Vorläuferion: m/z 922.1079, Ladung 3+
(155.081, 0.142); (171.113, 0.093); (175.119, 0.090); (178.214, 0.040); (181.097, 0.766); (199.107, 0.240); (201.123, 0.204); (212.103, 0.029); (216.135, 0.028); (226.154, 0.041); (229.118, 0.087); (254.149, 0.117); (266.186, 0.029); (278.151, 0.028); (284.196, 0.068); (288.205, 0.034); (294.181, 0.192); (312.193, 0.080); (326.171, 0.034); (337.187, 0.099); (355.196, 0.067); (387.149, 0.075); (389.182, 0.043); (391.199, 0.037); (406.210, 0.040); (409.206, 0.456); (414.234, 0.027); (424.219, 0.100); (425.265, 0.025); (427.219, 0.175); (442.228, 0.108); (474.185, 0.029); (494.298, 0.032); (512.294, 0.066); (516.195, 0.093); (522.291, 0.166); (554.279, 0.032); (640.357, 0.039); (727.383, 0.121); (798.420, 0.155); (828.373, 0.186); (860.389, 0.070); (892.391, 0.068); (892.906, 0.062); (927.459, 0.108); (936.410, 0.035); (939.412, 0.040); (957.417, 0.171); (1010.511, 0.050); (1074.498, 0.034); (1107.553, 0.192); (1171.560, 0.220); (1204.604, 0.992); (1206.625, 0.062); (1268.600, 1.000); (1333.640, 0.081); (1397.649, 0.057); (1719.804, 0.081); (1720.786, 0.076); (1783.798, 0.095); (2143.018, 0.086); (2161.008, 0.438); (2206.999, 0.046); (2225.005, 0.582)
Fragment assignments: 155.081 int PG | 171.113 int PT-CO | 175.119 y1 | 181.097 int PT-H2O | 199.107 int PT | 201.123 a2 | 229.118 b2 | 254.149 int PGV | 288.205 y2 | 294.181 int LPT-H2O | 312.193 int LPT | 326.171 b3 | 355.196 y6-H2O^2 | 387.149 int PSSD | 391.199 y7-NH3^2 | 409.206 b4-H2O | 425.265 y3 | 427.219 b4 | 442.228 int PGVTS | 512.294 y4 | 516.195 int PSSDE | 522.291 b5-H2O | 640.357 y5 | 727.383 y6 | 798.420 y7 | 892.391 y16^2 | 927.459 y8 | 1074.498 y9 | 1107.553 y10-CH4SO | 1171.560 y10 | 1204.604 y11-CH4SO | 1268.600 y11 | 1397.649 y12 | 1719.804 y16-CH4SO | 1783.798 y16 | 2161.008 y21-CH4SO | 2206.999 y21-H2O | 2225.005 y21
Possible sequences:
1. DLPTIPGVTSPSSDEPPM[Oxidation]EASQSHLR (prob. 0.99)
Modifications: oxidation on M18 | Formula: C116H186N32O44S | Error: -0.1 ppm | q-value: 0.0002 | Neutral mass: 2763.302 Da

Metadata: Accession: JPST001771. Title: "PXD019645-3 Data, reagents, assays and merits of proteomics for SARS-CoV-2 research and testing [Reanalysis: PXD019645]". Experimental condition: material: cells. Proteins were cut into peptides with trypsin. The measurements were made on Orbitrap Fusion Lumos.